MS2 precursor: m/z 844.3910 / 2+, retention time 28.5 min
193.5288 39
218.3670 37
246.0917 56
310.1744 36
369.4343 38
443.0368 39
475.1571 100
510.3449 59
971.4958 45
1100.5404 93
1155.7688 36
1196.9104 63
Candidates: {"MNNDIETMNDHLLK": "high"}
PTMs: none; Formula: C69H114N20O25S2; Mass error: -1.8 ppm; Order taken from the database: M1-N2, N3-D4, T7-D10, H11-K14
Matched peaks:
475.1571,b4
1100.5404,y9
510.3449,y4
246.0917,b2
971.4958,y8

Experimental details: Sample details: organism: Plasmodium falciparum. The digest was prepared with trypsin. Ion dissociation was performed by HCD.